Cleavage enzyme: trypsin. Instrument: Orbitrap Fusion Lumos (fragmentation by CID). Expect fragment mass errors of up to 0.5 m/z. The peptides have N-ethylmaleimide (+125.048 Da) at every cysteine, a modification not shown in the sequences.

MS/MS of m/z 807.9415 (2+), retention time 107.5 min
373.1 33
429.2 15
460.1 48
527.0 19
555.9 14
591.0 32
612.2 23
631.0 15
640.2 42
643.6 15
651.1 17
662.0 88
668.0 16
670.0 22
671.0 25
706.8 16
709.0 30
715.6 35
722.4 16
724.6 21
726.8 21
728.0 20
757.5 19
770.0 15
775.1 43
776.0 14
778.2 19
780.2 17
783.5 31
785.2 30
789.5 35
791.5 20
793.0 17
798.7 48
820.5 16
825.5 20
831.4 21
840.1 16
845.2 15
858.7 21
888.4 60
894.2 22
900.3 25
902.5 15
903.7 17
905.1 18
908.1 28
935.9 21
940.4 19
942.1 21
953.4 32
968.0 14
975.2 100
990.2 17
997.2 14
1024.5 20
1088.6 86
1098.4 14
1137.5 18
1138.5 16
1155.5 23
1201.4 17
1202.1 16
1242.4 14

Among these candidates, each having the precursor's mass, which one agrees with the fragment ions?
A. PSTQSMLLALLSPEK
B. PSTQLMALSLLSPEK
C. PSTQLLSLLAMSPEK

PSTQLLSLLAMSPEK, labeled C.

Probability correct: 0.99
Annotated peaks: {"y9": 975.2, "y6": 662.0, "y10": 1088.6, "y8": 888.4, "parent-H2O++": 798.7, "y4": 460.1, "y7": 775.1, "b6": 640.2, "y13++": 715.6, "y3": 373.1, "y5": 591.0, "b9": 953.4, "a6": 612.2, "b11": 1155.5, "b10": 1024.5, "b5": 527.0, "b11-H2O": 1137.5, "y11": 1201.4, "b12": 1242.4, "y7 isotope": 776.0}